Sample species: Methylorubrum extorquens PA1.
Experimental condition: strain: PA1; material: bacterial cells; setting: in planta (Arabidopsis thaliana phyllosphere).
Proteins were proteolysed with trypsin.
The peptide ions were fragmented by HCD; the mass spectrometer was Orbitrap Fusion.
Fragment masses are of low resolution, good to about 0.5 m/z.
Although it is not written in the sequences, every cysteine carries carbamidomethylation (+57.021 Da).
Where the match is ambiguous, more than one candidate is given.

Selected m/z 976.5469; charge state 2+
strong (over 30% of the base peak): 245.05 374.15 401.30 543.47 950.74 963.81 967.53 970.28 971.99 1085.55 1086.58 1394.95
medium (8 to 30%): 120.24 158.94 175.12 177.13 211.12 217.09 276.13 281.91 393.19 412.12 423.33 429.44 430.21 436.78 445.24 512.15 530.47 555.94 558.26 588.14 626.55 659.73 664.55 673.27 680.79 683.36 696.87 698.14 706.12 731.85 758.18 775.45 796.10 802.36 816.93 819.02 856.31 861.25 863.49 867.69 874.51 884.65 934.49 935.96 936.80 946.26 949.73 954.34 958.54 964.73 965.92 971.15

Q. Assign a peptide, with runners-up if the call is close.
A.
1. ALPFEPLVPNETTIAAIR (0.99)

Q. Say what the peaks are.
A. 120.24 imm(F) | 175.12 y1 | 401.30 a4 | 429.44 b4 | 430.21 y4 | 543.47 y5 | 558.26 b5 | 698.14 y13++ | 867.69 b8 | 874.51 y8 | 884.65 y16++ | 967.53 p-H2O++ | 1085.55 y10 | 1086.58 y10 M+1 | 1394.95 y13

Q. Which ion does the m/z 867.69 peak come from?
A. The peak at m/z 867.69 is assigned to b8, which represents the first 8 residues (ALPFEPLV), charge 1+.

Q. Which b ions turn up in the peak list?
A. b4, b5 and b8.

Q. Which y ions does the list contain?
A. y1, y4, y5, y8, y10, y13 and y16.